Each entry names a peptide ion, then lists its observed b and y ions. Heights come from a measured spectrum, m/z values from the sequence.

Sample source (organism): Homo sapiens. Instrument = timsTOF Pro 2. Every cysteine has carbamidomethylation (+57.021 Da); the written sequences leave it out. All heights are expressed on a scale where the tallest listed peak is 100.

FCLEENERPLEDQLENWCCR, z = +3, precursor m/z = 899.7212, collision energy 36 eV
308.106	100 "b2+"
335.150	64 "y2+"
421.190	75 "b3+"
495.180	60 "y3+"
550.233	77 "b4+"
640.761	82 "y9++"
644.803	56 "b10++"
679.276	69 "b5+"
681.260	61 "y4+"
766.838	62 "b12++"
795.302	18 "y5+"
810.351	51 "y12++"
830.867	56 "b13++"
888.401	91 "y13++"
924.345	48 "y6+"
952.923	68 "y14++"
1009.944	38 "y15++"
1037.429	6 "y7+"
1074.465	40 "y16++"
1078.462	44 "b8+"
1101.992	39 "b17++"
1138.987	66 "y17++"
1165.488	31 "y8+"
1195.529	57 "y18++"

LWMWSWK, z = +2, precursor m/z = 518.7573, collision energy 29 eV
300.171	68 "b2+"
333.192	60 "y2+"
420.224	59 "y3+"
606.303	100 "y4+"
737.344	88 "y5+"
923.423	59 "y6+"

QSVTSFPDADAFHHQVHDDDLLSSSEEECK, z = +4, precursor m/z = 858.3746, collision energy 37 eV
307.143	25 "y2+"
315.166	79 "b3+"
436.186	38 "y3+"
565.229	39 "y4+"
694.271	56 "y5+"
781.303	62 "y6+"
868.335	100 "y7+"
881.875	89 "y15++"
955.367	59 "y8+"
1067.964	47 "b19++"
1082.964	51 "y18++"
1181.535	31 "y10+"
1526.616	25 "y13+"

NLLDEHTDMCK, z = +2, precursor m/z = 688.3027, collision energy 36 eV
307.143	27 "y2+"
341.218	100 "b3+"
654.259	70 "y5+"
791.317	51 "y6+"
938.421	93 "b8+"
1035.387	48 "y8+"
1148.471	30 "y9+"

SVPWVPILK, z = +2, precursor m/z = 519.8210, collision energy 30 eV
470.334	65 "y4+"
569.402	43 "y5+"
755.481	100 "y6+"
852.534	25 "y7+"
892.529	38 "b8+"

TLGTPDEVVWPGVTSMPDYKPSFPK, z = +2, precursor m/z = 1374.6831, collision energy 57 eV
575.319	56 "y5+"
714.330	100 "b7+"
813.399	16 "b8+"
866.477	63 "y7+"
912.467	83 "b9+"
1078.557	19 "y9+"
1098.547	73 "b10+"
1195.599	90 "b11+"
1397.677	40 "y12+"
1539.769	38 "b15+"

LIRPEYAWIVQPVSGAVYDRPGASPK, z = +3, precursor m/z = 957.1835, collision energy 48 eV
331.198	75 "y3+"
356.709	94 "y7++"
515.279	100 "b8++"
556.309	44 "y6+"
571.821	60 "b9++"
609.372	37 "b5+"
621.356	71 "b10++"
685.385	25 "b11++"
712.410	68 "y7+"
750.894	57 "y15++"
772.435	47 "b6+"
783.446	85 "b13++"
814.923	70 "y16++"
827.437	31 "y8+"
843.472	67 "b7+"
990.500	71 "y9+"
1029.552	47 "b8+"
1089.569	21 "y10+"
1142.636	21 "b9+"
1160.606	45 "y11+"
1217.627	27 "y12+"
1241.704	65 "b10+"
1304.659	49 "y13+"
1369.763	30 "b11+"
1500.781	14 "y15+"